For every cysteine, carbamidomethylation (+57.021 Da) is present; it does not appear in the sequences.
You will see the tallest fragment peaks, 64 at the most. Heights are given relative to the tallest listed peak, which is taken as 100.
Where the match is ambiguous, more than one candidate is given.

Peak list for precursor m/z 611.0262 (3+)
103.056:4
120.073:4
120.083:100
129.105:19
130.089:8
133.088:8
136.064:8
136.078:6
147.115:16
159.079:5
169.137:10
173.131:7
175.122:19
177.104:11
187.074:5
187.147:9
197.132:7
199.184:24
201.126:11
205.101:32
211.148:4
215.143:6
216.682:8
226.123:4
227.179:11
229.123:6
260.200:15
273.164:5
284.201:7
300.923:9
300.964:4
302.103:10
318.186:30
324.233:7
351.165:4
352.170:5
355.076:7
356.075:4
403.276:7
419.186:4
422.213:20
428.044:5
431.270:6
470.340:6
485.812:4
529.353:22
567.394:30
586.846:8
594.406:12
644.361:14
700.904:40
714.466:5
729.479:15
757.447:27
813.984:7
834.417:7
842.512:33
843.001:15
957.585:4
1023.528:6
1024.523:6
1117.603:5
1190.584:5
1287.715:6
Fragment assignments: y1 (147.12); y2 (260.20); y3++ (187.15); y4 (470.34); y5 (567.39); y5++ (284.20); y6 (714.47); y9++ (485.81); y11++ (586.85); y12 (1287.72); y12++ (644.36); y13++ (700.90); y14++ (757.45); y15++ (813.98); b2 (205.10); b3 (318.19); b4 (431.27); b11 (1117.60); y1-H2O (129.11); y1-NH3 (130.09); a2 (177.10); a4 (403.28); internal LI-CO (199.18); internal LD-CO (201.13); internal PL (211.15); internal LI (227.18); internal LD (229.12); internal PLL (324.23); immonium F (120.08)
Likeliest peptide: FGLILDSDKGAFPPLLK (confidence 0.99)
PTMs: none
Precursor error: +15.1 ppm
Explained intensity: 61%
Precursor neutral mass: 1830.057 Da

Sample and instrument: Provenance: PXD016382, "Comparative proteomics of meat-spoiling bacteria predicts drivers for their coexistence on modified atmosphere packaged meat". Experimental condition: material: bacterial cells; medium: meat simulation medium; time: exponential growth phase. Protein cleavage by trypsin. The fragmentation method was HCD, and the measurements were made on Q Exactive HF-X.